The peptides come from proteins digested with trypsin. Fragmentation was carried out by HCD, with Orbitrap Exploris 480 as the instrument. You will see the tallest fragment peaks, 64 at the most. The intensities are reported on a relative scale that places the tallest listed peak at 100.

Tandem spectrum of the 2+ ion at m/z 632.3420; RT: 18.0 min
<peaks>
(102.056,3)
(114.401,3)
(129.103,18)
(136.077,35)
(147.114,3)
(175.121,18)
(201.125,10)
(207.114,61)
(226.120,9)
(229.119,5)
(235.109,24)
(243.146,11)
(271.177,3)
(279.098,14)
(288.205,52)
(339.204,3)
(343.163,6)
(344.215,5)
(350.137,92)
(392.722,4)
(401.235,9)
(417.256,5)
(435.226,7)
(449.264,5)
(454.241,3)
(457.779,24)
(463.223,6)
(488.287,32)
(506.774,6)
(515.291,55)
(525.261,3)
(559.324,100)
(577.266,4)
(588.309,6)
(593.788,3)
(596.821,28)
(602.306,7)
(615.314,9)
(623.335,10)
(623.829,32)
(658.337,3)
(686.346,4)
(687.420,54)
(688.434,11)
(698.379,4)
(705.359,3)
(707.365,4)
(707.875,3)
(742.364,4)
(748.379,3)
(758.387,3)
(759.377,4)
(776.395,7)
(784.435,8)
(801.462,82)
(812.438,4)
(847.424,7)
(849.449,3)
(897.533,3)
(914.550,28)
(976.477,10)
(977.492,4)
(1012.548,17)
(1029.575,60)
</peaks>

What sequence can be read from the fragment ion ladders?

Converting the precursor at m/z 632.3420 (2+) to neutral mass gives 1262.669 Da.

y ladder, read from the C-terminal end, beginning with water plus a proton (19.018):
y1 175.121: +156.103 = R
y2 288.205: +113.084 = L/I
y4 488.287: +200.082 = possibly A + E (order not shown)
y5 559.324: +71.037 = A
y6 687.420: +128.096 = K
y7 801.462: +114.042 = N
y8 914.550: +113.088 = L/I
y9 1029.575: +115.025 = D
Last y ion to MH+: 234.10 = possibly A + Y, or F + S, or H + P (order not shown)

For the b series, read from the N-terminus and start from a proton (1.007):
b2 235.109: +234.102 = possibly A + Y, or F + S, or H + P (order not shown)
b3 350.137: +115.028 = D
b4 463.223: +113.086 = L/I
b5 577.266: +114.043 = N
b6 705.359: +128.093 = K
b7 776.395: +71.036 = A
b9 976.477: +200.082 = possibly A + E (order not shown)
Delta mass, final b ion to full peptide (MH+ minus water): 269.19 = possibly L/I + R (order not shown)

Together the steps give [234.102 Da]DLNKA[200.082 Da]LR, with each open stretch written as its mass. I and L are not distinguished.

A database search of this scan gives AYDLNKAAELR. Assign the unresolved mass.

The gap of 234.102 is AY, calculated 234.100.
The gap of 200.082 is AE, calculated 200.080.
Its calculated mass is 1262.662 Da, and the precursor gives 1262.669.

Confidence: 99%
Fragment annotation: 175.121 -> y1 +R, 288.205 -> y2 +L, 488.287 -> y4 +AE, 559.324 -> y5 +A, 687.420 -> y6 +K, 344.215 -> y6^2, 801.462 -> y7 +N, 401.235 -> y7^2, 914.550 -> y8 +L, 457.779 -> y8^2, 1029.575 -> y9 +D, 515.291 -> y9^2, 596.821 -> y10^2 +Y, 235.109 -> b2 +AY, 350.137 -> b3 +D, 463.223 -> b4 +L, 577.266 -> b5 +N, 705.359 -> b6 +K, 776.395 -> b7 +A, 976.477 -> b9 +AE, 271.177 -> y2-NH3, 784.435 -> y7-NH3, 392.722 -> y7-NH3^2, 897.533 -> y8-NH3, 449.264 -> y8-NH3^2, 1012.548 -> y9-NH3, 506.774 -> y9-NH3^2, 588.309 -> y10-NH3^2, 758.387 -> b7-H2O, 759.377 -> b7-NH3, 207.114 -> a2, 435.226 -> a4, 623.335 -> precursor-H2O^2, 623.829 -> precursor-NH3^2, 201.125 -> DL-CO internal, 229.119 -> DL internal, 243.146 -> NK internal, 279.098 -> YD internal, 343.163 -> DLN internal, 102.056 -> immonium E, 136.077 -> immonium Y